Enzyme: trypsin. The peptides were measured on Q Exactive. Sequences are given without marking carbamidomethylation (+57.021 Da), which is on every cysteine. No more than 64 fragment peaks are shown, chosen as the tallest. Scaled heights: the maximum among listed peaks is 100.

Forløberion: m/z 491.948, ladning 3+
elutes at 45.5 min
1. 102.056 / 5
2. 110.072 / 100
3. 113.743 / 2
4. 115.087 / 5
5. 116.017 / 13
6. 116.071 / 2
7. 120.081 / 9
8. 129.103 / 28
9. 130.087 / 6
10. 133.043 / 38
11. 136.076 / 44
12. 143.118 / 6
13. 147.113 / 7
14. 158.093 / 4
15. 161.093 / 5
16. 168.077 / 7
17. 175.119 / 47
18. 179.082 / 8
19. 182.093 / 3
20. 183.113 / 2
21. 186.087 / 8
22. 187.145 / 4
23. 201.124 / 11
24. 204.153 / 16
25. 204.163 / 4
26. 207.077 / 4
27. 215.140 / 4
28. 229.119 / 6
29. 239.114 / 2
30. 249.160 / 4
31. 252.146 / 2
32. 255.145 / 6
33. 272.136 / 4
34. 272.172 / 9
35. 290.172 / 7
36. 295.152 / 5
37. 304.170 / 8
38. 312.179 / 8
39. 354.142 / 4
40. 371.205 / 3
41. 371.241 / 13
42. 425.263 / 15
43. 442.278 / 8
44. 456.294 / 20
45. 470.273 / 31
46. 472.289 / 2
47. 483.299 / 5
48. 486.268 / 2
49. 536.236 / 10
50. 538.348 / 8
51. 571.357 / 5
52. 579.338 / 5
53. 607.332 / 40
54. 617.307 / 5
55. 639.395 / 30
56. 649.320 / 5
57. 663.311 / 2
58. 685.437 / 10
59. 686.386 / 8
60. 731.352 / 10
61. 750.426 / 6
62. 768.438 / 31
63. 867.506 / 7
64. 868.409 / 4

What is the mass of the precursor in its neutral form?
It comes to 1472.822 Da, via (m/z − 1.00728) × 3.

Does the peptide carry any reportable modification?
No, none.

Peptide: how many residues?
The peptide is 12 residues long.

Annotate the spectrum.
175.119: y1, 312.179: y2, 425.263: y3, 538.348: y4, 639.395: y5, 768.438: y6, 867.506: y7, 272.136: b2, 371.205: b3, 470.273: b4, 607.332: b5, 304.170: b5++, 158.093: y1-NH3, 295.152: y2-NH3, 750.426: y6-H2O, 442.278: a4, 579.338: a5, 486.268: parent-NH3+++, 187.145: int(TL-CO), 201.124: int(VE-CO), 215.140: int(TL), 229.119: int(VE), 102.056: imm. E, 110.072: imm. H

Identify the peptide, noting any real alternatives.
DRVVHVETLIHR (99%)
Likely also present: KYEDICPSTHNMDVPR (4+, m/z 491.23): 272.172: y2, 371.241: y3, 536.236: b4, 617.307: y5, 649.320: b5, 731.352: y6, 868.409: y7